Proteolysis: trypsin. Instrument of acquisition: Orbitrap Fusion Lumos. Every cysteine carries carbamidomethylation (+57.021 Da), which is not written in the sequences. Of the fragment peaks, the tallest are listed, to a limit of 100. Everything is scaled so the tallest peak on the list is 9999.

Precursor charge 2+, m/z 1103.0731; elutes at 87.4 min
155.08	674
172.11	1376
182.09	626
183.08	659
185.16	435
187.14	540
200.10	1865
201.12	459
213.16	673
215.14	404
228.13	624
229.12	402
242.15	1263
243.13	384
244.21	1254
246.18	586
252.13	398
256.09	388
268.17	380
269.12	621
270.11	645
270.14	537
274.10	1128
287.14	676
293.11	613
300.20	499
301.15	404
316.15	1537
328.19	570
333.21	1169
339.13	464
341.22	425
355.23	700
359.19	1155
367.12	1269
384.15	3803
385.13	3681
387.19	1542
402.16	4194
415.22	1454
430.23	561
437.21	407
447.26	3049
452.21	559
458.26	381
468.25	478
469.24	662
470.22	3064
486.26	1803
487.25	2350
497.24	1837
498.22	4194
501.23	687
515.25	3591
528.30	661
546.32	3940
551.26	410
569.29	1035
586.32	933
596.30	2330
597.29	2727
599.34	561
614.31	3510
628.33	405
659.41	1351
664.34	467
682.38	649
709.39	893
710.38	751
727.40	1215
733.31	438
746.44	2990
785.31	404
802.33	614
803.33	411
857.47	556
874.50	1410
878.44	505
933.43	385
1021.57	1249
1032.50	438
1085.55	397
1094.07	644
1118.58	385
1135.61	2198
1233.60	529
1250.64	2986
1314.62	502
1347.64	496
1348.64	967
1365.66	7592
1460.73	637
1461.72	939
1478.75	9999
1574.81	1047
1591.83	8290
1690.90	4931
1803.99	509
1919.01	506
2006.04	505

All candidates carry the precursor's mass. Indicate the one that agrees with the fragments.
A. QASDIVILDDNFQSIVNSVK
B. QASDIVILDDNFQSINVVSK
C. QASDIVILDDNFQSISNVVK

QASDIVILDDNFQSIVNSVK, labeled A. Totals of matched b and y ions: 23 for A, 21 for B and 21 for C.

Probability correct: 99%
Interpreted peaks: a2 at 172.11, b2-H2O at 182.09, b2-NH3 at 183.08, int IV-CO at 185.16, b2 at 200.10, int SI at 201.12, int IV at 213.16, int DI at 229.12, y2 at 246.18, int ASD-H2O at 256.09, b3-H2O at 269.12, b3-NH3 at 270.11, int ASD at 274.10, b3 at 287.14, int VNS at 301.15, int SDI at 316.15, int DIV at 328.19, y3 at 333.21, b4-H2O at 384.15, b4-NH3 at 385.13, int ASDI at 387.19, b4 at 402.16, int SDIV at 415.22, y4-NH3 at 430.23, y4 at 447.26, a5 at 487.25, b5-H2O at 497.24, b5-NH3 at 498.22, b5 at 515.25, y5 at 546.32, a6 at 586.32, b6-H2O at 596.30, b6-NH3 at 597.29, b6 at 614.31, y6 at 659.41, b7-H2O at 709.39, b7-NH3 at 710.38, b7 at 727.40, y7 at 746.44, y8-NH3 at 857.47, y8 at 874.50, y9 at 1021.57, precursor-H2O++ at 1094.07, y10-NH3 at 1118.58, y10 at 1135.61, y11 at 1250.64, b12-NH3 at 1314.62, y12-H2O at 1347.64, y12-NH3 at 1348.64, y12 at 1365.66, y13-H2O at 1460.73, y13-NH3 at 1461.72, y13 at 1478.75, y14-NH3 at 1574.81, y14 at 1591.83, y15 at 1690.90, y16 at 1803.99, y17 at 1919.01, y18 at 2006.04